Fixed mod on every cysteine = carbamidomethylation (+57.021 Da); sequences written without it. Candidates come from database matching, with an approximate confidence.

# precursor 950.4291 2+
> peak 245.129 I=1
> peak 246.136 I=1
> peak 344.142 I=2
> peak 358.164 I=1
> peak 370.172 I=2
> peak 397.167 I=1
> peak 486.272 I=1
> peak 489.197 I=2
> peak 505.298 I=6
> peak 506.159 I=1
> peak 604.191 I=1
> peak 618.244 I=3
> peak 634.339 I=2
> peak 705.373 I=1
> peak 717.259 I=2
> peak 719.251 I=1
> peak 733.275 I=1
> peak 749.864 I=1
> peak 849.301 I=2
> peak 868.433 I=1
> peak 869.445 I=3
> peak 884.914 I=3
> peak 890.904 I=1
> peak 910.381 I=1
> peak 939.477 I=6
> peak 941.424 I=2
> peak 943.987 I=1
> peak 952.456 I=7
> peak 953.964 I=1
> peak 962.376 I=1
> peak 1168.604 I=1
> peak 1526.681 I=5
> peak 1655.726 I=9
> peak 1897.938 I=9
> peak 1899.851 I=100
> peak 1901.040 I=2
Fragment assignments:
505.298 → y4
634.339 → y5
705.373 → y6
868.433 → y7
939.477 → y8
1526.681 → y13
1655.726 → y14
884.914 → y15^2
245.129 → b2
489.197 → b4
618.244 → b5
733.275 → b6
941.424 → precursor-H2O^2
1899.851 → precursor
344.142 → DDL internal
Shortlist:
- MLEDEDDLAYAETEKK - 99%
Molecular formula: C80H126N18O33S
Monoisotopic mass: 1898.8455 Da
Intensity explained: 77%
Backbone bonds with an ion: 11 of 15
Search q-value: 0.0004
Protein: Cytoplasmic dynein 1 heavy chain 1 (DYNC1H1, Q14204)
Protein positions: 4348-4363
Protein's organism: Homo sapiens
Neutral mass: 1898.844 Da

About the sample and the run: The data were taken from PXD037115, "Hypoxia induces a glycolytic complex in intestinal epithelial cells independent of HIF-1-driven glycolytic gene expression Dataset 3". Taxonomy: Homo sapiens. The study asks how hypoxia promotes glycolysis beyond HIF-1-driven transcription of glycolytic enzymes. Rate-limiting glycolytic enzymes were immunoprecipitated from Caco-2 intestinal epithelial cells kept in normoxia or hypoxia (1% O2), and their interactomes were analysed by mass spectrometry. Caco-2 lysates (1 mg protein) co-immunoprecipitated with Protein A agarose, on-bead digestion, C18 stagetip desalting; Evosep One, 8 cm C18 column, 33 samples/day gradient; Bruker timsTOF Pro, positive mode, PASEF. Sample details: strain: Caco-2; material: cells. Digestion: trypsin. Where isotope peaks gave a fragment's charge, it was converted to its singly charged m/z.